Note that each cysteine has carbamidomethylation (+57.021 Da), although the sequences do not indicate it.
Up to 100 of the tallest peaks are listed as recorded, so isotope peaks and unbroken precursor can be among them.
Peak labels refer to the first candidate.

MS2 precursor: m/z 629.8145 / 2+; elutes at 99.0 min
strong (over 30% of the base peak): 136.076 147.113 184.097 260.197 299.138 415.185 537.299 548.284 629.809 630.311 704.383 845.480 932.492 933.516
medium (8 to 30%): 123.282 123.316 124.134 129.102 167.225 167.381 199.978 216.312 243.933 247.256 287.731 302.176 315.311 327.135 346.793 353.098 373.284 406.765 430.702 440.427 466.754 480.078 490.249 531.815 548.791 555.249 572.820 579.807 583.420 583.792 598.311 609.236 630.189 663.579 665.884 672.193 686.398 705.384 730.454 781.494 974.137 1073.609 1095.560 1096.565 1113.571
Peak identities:
y(1)	147.113
y(2)	260.197
y(4)	490.249
y(5)++	302.176
y(6)	704.383
y(7)	932.492
y(7)++	466.754
y(8)	1095.560
y(8)++	548.284
b(2)	327.135
b(3)	555.249
y(1)-H2O	129.102
a(2)	299.138
Imm-Y	136.076
y(6) isotope	705.384
y(8) isotope	1096.565
Candidate sequences:
- YYK[Succinyl]TIDDLK: 99%
Mods: succinylation on K3
Elemental formula: C58H87N11O20
Mass error: +1.2 ppm
Bonds covered: 7 of 8
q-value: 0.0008
Protein match: Keratin, type I cytoskeletal 10 (KRT10, P13645)
Location: 199-207
Taxon: Homo sapiens

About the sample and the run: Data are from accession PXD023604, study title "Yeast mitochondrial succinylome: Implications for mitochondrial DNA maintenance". Taxonomy: Saccharomyces cerevisiae. Sample details: material: mitochondria (mitoplasts); genotype: wild type; extract: anti-succinyllysine enrichment. The digesting enzyme was trypsin. How were the spectra acquired? On LTQ Orbitrap Elite, using HCD.